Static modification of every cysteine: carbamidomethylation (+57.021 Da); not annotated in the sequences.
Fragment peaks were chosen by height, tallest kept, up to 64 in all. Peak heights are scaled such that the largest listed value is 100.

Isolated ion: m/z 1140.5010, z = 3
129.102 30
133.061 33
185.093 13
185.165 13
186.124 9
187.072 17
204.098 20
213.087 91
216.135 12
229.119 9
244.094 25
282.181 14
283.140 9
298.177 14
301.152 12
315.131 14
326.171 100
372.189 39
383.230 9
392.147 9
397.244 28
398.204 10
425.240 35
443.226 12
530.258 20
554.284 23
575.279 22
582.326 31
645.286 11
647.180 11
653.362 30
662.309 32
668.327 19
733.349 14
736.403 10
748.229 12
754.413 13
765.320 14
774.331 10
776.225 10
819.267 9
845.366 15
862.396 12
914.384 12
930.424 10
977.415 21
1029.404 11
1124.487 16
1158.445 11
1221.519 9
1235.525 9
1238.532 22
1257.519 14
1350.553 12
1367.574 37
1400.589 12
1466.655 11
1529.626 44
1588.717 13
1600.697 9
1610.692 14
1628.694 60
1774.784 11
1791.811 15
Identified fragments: 133.061 (y1), 185.093 (int(PD-CO)), 186.124 (int(GK)), 187.072 (y2-NH3), 204.098 (y2), 213.087 (int(PD)), 216.135 (int(SK)), 229.119 (int(EV)), 244.094 (int(EN)), 282.181 (int(APL)), 283.140 (b3-H2O), 301.152 (b3), 315.131 (y3-H2O), 326.171 (int(EVP)), 372.189 (b4), 383.230 (int(PLAT)), 392.147 (int(FDE)), 425.240 (int(VPDL)), 443.226 (int(KNEA)), 554.284 (int(PDLVE)), 575.279 (y5), 582.326 (b6), 645.286 (y6-NH3), 653.362 (b7), 662.309 (y6), 668.327 (int(PDLVEN)), 733.349 (y7), 736.403 (b8-H2O), 754.413 (b8), 765.320 (b15++), 845.366 (y8-NH3), 862.396 (y8), 977.415 (y9), 1124.487 (y10), 1238.532 (y11), 1350.553 (y12-NH3), 1367.574 (y12), 1400.589 (b14), 1466.655 (y13), 1529.626 (b15), 1600.697 (a16), 1610.692 (b16-H2O), 1628.694 (b16), 1774.784 (y16-NH3), 1791.811 (y16)
Peptide call: DGKAPLATGEDDDDEVPDLVENFDEASKNEAN
Estimated confidence: confident
Modified residues: none
Formula: C141H215N37O62
Calculated monoisotopic mass: 3418.4808 Da
Mass error: +0.1 ppm
Backbone bonds with an ion: 19 of 31
Species: Homo sapiens
Precursor neutral mass: 3418.481 Da
Order taken from the database: D1-K3, P5-L6, G9-D14, P17-L19, K28-E30

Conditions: Derived from Homo sapiens. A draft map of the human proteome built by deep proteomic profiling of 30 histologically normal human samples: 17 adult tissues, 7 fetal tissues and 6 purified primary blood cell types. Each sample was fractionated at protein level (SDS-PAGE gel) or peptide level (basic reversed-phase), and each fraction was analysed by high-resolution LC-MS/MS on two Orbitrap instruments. Conditions of this sample: clinical group: histologically normal; time: fetal; material: liver; extract: basic reversed-phase peptide fractionation; method: basic reversed-phase fractionation, LTQ Orbitrap Elite; fraction: 05. Precursors were fragmented using HCD.